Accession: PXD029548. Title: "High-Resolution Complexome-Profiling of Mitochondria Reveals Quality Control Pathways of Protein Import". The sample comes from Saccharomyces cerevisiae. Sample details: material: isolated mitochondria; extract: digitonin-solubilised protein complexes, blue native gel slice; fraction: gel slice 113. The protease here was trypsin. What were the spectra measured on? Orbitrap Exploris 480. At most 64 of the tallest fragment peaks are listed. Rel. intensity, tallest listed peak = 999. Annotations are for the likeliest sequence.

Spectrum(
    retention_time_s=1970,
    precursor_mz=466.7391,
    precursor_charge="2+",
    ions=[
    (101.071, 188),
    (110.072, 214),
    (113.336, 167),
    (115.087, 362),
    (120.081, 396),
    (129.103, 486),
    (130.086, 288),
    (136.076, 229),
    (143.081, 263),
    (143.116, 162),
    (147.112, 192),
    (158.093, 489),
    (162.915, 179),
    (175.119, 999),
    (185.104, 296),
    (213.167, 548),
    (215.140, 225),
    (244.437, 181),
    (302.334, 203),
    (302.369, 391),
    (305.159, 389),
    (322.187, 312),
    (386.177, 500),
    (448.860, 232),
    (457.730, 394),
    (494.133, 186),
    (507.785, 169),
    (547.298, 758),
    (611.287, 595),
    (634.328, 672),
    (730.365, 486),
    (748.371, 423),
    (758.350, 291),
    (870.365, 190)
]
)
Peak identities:
| m/z | ion |
|---|---|
| 175.119 | y1 |
| 547.298 | y4 |
| 634.328 | y5 |
| 611.287 | b5 |
| 386.177 | b3 |
| 158.093 | y1-NH3 |
| 730.365 | y6-H2O |
| 748.371 | y6 |
| 120.081 | immonium F |
| 457.730 | p-H2O++ |
| 305.159 | y2-NH3 |
| 322.187 | y2 |
| 185.104 | b1 |
| 758.350 | b6 |
| 101.071 | immonium Q |
Call: (fo)-RNSPQFR - 0.90
Calculated mass: 931.4624 Da
Precursor mass error: +1.3 ppm
Share of listed intensity explained: 60%
Bond coverage: 5 of 6
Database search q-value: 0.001
From protein: Mitochondrial import receptor subunit TOM20 (TOM20, P35180)
Species: Saccharomyces cerevisiae
Precursor neutral mass: 931.464 Da
Order not shown by the fragments: P4-Q5